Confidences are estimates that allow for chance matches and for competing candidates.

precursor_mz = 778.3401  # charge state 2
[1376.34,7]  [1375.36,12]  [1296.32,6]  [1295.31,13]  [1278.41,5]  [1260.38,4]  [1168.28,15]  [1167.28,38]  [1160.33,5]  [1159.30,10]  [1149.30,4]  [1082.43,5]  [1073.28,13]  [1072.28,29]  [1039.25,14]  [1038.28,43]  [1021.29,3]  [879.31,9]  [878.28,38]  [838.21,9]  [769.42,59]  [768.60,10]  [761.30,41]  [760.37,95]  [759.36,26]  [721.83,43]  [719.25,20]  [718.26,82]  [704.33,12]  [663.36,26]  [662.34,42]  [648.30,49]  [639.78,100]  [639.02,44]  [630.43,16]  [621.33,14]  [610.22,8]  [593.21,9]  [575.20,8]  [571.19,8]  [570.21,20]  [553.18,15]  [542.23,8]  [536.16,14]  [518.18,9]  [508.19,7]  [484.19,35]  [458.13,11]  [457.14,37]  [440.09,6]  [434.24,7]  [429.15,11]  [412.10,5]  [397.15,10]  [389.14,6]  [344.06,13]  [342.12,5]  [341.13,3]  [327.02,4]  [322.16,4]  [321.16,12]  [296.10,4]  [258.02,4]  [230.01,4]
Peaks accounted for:
- 718.26: y6
- 769.42: precursor-H2O^2
- 648.30: y10^2
- 1038.28: y8
- 721.83: y11^2
- 878.28: y7
- 1167.28: y9
- 484.19: y4
- 1072.28: b8
- 719.25: y6 M+1
- 1168.28: y9 M+1
- 1039.25: y8 M+1
- 621.33: y5
- 1073.28: b8 M+1
- 1295.31: y10
- 1375.36: b11
- 1159.30: b9
- 397.15: y3
- 518.18: b4
- 838.21: b6
- 879.31: y7 M+1
- 575.20: y9-H2O^2
- 1376.34: b11 M+1
- 440.09: y7^2
- 389.14: b3
- 1296.32: y10 M+1
- 1160.33: b9 M+1
- 1278.41: y10-NH3
- 1260.38: b10
- 1149.30: y9-H2O
- 296.10: y2
- 1021.29: y8-NH3
Suggested sequence: LFQEC[Carbamidomethyl]C[Carbamidomethyl]PHSTDR[Label:13C(6)]
Confidence: 99%
Alternatives: none
Elemental formula: C57[13C]6H96N20O22S2
Share of listed intensity explained: 50%
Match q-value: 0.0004
Protein: Heterogeneous nuclear ribonucleoprotein K (HNRNPK, P61978)
Residues: 180-191
Precursor neutral mass: 1554.666 Da

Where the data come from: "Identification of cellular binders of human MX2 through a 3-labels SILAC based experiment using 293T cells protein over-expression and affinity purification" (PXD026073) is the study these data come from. Organism of origin: Homo sapiens. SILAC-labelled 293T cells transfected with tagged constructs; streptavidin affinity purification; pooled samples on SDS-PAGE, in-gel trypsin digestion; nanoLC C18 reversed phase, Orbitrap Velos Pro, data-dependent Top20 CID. Sample details: strain: 293T; material: cell lysate; extract: streptavidin affinity purification. The protein sample was treated with trypsin for digestion. Instrument for these spectra: LTQ Orbitrap Velos. Fragments were measured at unit resolution, so match them within 0.5 m/z.